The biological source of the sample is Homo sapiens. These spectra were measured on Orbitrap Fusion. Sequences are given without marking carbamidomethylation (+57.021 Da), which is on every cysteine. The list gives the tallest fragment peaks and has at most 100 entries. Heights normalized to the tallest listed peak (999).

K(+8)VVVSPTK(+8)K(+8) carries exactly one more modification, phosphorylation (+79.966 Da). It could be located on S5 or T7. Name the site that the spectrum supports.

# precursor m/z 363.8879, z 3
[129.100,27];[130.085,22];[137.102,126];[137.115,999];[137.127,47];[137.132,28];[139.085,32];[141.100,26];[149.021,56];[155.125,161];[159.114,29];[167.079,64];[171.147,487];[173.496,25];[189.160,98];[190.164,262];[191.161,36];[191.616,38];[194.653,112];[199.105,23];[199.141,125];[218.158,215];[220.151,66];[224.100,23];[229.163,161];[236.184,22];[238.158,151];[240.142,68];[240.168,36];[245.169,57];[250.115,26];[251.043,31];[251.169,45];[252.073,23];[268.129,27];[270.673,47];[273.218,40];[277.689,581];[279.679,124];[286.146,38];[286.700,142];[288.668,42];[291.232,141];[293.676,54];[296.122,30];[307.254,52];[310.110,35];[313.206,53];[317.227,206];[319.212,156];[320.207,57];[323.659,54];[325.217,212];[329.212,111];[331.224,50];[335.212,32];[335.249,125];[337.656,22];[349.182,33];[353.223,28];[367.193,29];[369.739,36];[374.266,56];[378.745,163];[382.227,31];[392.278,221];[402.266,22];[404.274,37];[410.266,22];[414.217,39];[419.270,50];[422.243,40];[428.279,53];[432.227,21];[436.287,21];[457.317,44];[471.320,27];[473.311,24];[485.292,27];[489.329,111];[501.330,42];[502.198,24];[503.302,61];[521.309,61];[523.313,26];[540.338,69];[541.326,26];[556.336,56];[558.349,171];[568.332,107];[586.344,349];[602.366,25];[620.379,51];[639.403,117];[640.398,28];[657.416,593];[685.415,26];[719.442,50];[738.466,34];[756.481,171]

Compatible with y4^2 at 245.169, y3 at 392.278 and y4 at 489.329: S5. Not compatible: T7. The peptide is K(+8)VVVS(ph)PTK(+8)K(+8); the site is S5.

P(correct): 0.99
Interpreted peaks:
mz,ion
137.115,y1-H2O
155.125,y1
236.184,b2
245.169,y4^2
273.218,y2-H2O
279.679,y5-H3PO4^2
291.232,y2
307.254,a3
329.212,y6-H3PO4^2
331.224,precursor-H3PO4^3
335.212,PTK(+8) internal
335.249,b3
374.266,y3-H2O
378.745,y7-H3PO4^2
392.278,y3
419.270,b8-H3PO4^2
428.279,y8-H3PO4^2
471.320,y4-H2O
489.329,y4
558.349,y5-H3PO4
657.416,y6-H3PO4
756.481,y7-H3PO4